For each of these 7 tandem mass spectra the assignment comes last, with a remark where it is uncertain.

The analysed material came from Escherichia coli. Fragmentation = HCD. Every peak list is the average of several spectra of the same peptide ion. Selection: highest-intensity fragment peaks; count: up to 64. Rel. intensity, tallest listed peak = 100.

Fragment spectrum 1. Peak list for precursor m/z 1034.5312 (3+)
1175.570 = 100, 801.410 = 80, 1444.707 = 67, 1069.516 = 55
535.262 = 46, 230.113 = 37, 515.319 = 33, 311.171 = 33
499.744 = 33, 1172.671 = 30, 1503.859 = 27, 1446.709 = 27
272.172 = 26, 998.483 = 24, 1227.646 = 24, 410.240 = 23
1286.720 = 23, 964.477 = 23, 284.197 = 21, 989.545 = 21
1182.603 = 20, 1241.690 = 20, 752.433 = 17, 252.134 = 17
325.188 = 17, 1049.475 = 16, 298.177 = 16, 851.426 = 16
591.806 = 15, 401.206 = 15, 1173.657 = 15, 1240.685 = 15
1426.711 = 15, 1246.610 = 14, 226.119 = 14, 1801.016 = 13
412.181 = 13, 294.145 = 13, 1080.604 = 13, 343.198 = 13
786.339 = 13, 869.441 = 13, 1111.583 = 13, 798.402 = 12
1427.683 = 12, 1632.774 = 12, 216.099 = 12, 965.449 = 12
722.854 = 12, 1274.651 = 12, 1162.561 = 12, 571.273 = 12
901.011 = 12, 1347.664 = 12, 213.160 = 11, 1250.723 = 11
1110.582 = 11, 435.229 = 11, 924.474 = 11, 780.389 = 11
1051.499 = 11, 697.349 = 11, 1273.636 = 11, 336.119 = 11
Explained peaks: 801.410 (y8) | 401.206 (y8(2+)) | 964.477 (y9) | 1175.570 (y11) | 1246.610 (y12) | 1347.664 (y13) | 1444.707 (y14) | 722.854 (y14(2+)) | 998.483 (b10) | 499.744 (b10(2+)) | 1069.516 (b11) | 535.262 (b11(2+)) | 1182.603 (b12) | 591.806 (b12(2+)) | 1426.711 (y14-H2O) | 1427.683 (y14-NH3) | 851.426 (y16-H2O(2+)) | 294.145 (b3-H2O) | 1051.499 (b11-H2O) | 869.441 (b17-NH3(2+)) | 216.099 (int(SQ)) | 226.119 (int(PQ)) | 412.181 (int(PQAD))
Peptide call: N[Deamidated]PVVSAETAKALLSQFPTAPNYPQADGSVK - 70% / NPVVSAETAKALLSQ[Deamidated]FPTAPNYPQADGSVK - 20%
Source protein: UDP-N-acetylenolpyruvoylglucosamine reductase (murB, P08373)
Taxon: Escherichia coli

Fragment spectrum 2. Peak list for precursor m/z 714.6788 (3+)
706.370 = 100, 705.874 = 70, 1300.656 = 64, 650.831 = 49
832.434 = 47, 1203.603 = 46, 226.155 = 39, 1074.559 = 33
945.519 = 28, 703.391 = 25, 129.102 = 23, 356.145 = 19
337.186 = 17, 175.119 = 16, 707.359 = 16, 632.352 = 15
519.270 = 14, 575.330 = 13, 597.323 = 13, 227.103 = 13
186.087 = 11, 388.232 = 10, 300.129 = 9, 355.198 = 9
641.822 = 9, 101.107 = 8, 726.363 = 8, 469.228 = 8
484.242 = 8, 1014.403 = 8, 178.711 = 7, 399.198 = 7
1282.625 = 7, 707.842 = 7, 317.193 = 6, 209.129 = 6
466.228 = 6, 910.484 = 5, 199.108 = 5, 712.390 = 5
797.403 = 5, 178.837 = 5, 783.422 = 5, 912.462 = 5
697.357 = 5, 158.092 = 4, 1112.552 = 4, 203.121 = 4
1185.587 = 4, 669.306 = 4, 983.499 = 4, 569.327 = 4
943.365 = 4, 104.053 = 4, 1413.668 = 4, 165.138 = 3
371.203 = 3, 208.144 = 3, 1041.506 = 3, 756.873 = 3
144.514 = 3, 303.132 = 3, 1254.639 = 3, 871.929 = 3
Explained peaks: 175.119 (y1) | 575.330 (y5) | 712.390 (y6) | 783.422 (y7) | 912.462 (y8) | 983.499 (y9) | 1282.625 (y13) | 641.822 (y13(2+)) | 1413.668 (y14) | 756.873 (y15(2+)) | 871.929 (y17(2+)) | 186.087 (b2) | 519.270 (y10-NH3(2+)) | 158.092 (a2) | 104.053 (imm M)
Peptide call: NAN[Deamidated]VVMVMGGNAAEAHPVGFR - 85%
Bond coverage: 11 of 20
Source protein: Formate dehydrogenase, nitrate-inducible, major subunit (fdnG, P24183)
Taxon: Escherichia coli
Order taken from the database: N1-A2, N3-V4, V5-M6, G9-A12, P17-F20

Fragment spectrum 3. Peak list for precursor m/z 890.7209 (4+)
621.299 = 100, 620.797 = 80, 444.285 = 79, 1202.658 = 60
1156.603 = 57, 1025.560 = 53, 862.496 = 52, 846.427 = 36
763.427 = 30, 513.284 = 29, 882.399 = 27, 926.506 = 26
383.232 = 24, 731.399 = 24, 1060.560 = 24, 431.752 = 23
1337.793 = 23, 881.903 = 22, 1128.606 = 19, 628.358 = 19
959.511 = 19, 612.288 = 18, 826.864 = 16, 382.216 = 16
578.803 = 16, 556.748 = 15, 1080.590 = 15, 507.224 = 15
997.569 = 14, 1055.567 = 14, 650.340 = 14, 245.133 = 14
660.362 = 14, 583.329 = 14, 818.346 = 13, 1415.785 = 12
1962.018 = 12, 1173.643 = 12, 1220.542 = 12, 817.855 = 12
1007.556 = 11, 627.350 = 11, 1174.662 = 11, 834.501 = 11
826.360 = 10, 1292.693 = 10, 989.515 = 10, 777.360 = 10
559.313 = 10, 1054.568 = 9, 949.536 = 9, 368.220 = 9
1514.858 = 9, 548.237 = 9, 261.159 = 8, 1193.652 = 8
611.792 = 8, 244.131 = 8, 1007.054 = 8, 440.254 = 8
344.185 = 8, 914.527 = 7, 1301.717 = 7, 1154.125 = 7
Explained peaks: 444.285 (y4) | 559.313 (y5) | 660.362 (y6) | 731.399 (y7) | 846.427 (y8) | 959.511 (y9) | 1060.560 (y10) | 1173.643 (y11) | 1415.785 (y13) | 1514.858 (y14) | 949.536 (y18(2+)) | 1007.054 (y19(2+)) | 1080.590 (y20(2+)) | 1154.125 (y21(2+)) | 1202.658 (y22(2+)) | 650.340 (b6) | 763.427 (b7) | 382.216 (b7(2+)) | 862.496 (b8) | 431.752 (b8(2+)) | 1025.560 (b9) | 513.284 (b9(2+)) | 1156.603 (b10) | 578.803 (b10(2+)) | 1193.652 (y22-H2O(2+)) | 1007.556 (b9-H2O) | 1292.693 (b23-NH3(2+)) | 834.501 (a8) | 997.569 (a9) | 1128.606 (a10) | 245.133 (int(PF)) | 507.224 (int(PFFD)) | 1174.662 (y11 M+1)
Peptide call: NRPPQGLVYMPFFDAAQLVNKLTLDATDPLSK - 99%
Bond coverage: 19 of 31
Source protein: Periplasmic nitrate reductase (napA, P33937)
Taxon: Escherichia coli
Order taken from the database: N1-G6, A15-L18, N20-K21, P29-K32

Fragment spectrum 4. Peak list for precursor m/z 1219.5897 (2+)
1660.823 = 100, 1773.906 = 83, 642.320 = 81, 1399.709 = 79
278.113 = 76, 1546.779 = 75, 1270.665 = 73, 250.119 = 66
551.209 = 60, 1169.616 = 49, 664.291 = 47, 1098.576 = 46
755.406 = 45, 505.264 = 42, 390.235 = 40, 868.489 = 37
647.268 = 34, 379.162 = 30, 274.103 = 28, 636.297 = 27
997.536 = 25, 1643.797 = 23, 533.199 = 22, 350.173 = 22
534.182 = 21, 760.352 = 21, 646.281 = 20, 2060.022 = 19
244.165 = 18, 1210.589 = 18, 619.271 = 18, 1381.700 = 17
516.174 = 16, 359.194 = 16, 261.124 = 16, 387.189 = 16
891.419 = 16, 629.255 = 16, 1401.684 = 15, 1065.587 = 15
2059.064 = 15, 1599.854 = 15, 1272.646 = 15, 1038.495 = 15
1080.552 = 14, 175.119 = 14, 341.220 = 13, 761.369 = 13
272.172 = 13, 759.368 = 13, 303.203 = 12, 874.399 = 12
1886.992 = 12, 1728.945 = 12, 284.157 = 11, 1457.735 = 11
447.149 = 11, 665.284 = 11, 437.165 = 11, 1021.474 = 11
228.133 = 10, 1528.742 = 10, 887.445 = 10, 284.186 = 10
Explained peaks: 303.203 (y3) | 390.235 (y4) | 505.264 (y5) | 642.320 (y6) | 755.406 (y7) | 868.489 (y8) | 997.536 (y9) | 1098.576 (y10) | 1169.616 (y11) | 1270.665 (y12) | 1399.709 (y13) | 1546.779 (y14) | 2060.022 (y19) | 278.113 (b2) | 379.162 (b3) | 551.209 (b5) | 664.291 (b6) | 1381.700 (y13-H2O) | 1643.797 (y15-H2O) | 533.199 (b5-H2O) | 534.182 (b5-NH3) | 646.281 (b6-H2O) | 647.268 (b6-NH3) | 759.368 (b7-H2O) | 760.352 (b7-NH3) | 874.399 (b8-H2O) | 250.119 (a2) | 636.297 (a6) | 1210.589 (parent-H2O(2+)) | 274.103 (int(TGD)) | 387.189 (int(TGDI)) | 437.165 (int(YTGD)) | 665.284 (b6 M+1)
Peptide call: NYTGDILN[Deamidated]FETATELLHDSGVK - 98%
Bond coverage: 16 of 21
Source protein: PEP-dependent dihydroxyacetone kinase, dihydroxyacetone-binding subunit DhaK (dhaK, P76015)
Taxon: Escherichia coli
Order taken from the database: N1-Y2, G4-D5, L7-N8, G20-K22

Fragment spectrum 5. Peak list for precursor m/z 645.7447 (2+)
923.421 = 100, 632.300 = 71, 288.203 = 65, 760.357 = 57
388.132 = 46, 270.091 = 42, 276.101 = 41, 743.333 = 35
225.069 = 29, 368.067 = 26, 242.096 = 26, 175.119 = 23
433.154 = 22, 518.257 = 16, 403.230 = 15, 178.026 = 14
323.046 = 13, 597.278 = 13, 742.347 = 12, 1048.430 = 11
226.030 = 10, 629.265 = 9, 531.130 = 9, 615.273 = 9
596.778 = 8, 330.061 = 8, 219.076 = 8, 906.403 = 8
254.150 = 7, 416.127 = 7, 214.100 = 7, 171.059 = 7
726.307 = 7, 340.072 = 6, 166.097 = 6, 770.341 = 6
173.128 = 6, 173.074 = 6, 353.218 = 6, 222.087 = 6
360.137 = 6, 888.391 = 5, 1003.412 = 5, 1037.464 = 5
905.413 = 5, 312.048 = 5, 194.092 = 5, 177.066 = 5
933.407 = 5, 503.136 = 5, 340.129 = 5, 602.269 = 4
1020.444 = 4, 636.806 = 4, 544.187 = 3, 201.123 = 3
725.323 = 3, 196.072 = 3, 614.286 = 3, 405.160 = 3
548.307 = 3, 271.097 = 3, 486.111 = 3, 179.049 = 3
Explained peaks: 175.119 (y1) | 288.203 (y2) | 403.230 (y3) | 518.257 (y4) | 632.300 (y5) | 760.357 (y6) | 531.130 (b3) | 614.286 (y5-H2O) | 615.273 (y5-NH3) | 742.347 (y6-H2O) | 743.333 (y6-NH3) | 270.091 (b2-H2O) | 503.136 (a3) | 271.097 (b2-H2O M+1)
Peptide call: [Acetyl]-MNY[Phospho]QNDDLR - 99%
Bond coverage: 6 of 8
Source protein: Phospho-2-dehydro-3-deoxyheptonate aldolase, Phe-sensitive (aroG, P0AB91)
Taxon: Escherichia coli
Order taken from the database: M1-Y3

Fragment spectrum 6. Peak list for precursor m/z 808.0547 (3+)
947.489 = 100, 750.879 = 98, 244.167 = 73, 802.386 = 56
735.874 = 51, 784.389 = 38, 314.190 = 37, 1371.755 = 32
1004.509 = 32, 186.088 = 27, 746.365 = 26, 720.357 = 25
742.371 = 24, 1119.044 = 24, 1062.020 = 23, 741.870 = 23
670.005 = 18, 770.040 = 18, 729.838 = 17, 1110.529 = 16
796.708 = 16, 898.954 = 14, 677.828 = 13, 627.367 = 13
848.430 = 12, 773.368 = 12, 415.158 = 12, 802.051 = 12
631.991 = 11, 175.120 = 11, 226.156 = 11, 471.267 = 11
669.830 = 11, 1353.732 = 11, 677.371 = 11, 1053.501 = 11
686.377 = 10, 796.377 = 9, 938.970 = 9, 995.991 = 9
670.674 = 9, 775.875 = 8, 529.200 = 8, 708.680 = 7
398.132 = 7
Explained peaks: 175.120 (y1) | 471.267 (y4) | 627.367 (y5) | 314.190 (y5(2+)) | 669.830 (y11(2+)) | 720.357 (y12(2+)) | 784.389 (y13(2+)) | 848.430 (y14(2+)) | 898.954 (y15(2+)) | 947.489 (y16(2+)) | 1004.509 (y17(2+)) | 1062.020 (y18(2+)) | 1119.044 (y19(2+)) | 746.365 (y19(3+)) | 770.040 (y20(3+)) | 186.088 (b2) | 415.158 (b4) | 529.200 (b5) | 775.875 (y13-NH3(2+)) | 938.970 (y16-NH3(2+)) | 995.991 (y17-NH3(2+)) | 1053.501 (y18-NH3(2+)) | 1110.529 (y19-NH3(2+)) | 398.132 (b4-NH3) | 802.051 (parent-H2O(3+)) | 802.386 (parent-NH3(3+))
Peptide call: NANDNPTKQTAFSQYDRPQAR - 99%
Bond coverage: 13 of 20
Source protein: Bifunctional aldehyde-alcohol dehydrogenase AdhE (adhE, P0A9Q7)
Taxon: Escherichia coli
Order taken from the database: A11-D16, P18-A20

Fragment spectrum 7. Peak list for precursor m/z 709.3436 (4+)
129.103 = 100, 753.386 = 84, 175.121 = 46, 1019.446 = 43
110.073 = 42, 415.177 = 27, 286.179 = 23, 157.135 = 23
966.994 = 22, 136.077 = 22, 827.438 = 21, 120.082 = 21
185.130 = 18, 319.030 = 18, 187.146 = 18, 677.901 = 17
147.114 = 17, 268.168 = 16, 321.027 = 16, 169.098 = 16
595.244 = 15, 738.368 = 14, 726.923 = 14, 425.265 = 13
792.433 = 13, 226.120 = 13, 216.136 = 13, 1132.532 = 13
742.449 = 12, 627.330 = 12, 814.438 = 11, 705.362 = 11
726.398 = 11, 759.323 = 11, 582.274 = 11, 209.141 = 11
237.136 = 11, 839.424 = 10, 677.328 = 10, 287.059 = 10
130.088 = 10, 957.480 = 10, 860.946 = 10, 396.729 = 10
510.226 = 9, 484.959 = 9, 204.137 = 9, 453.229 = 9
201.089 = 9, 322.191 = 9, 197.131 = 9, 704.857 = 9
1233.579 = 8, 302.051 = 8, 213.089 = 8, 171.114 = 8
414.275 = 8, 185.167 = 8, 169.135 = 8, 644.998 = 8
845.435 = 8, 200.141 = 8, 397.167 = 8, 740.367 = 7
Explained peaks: 175.121 (y1) | 396.729 (y6(2+)) | 704.857 (y12(2+)) | 753.386 (y13(2+)) | 860.946 (y15(2+)) | 966.994 (y17(2+)) | 644.998 (y17(3+)) | 415.177 (b3) | 397.167 (b3-H2O) | 110.073 (imm H) | 136.077 (imm Y) | 705.362 (y12(2+) M+1)
Peptide call: NYHVAESTPDSKPVMAAEDYANRLR - 90%
Bond coverage: 7 of 24
Order taken from the database: N1-H3, V4-T8, P9-D10, S11-K12, V14-D19, Y20-L24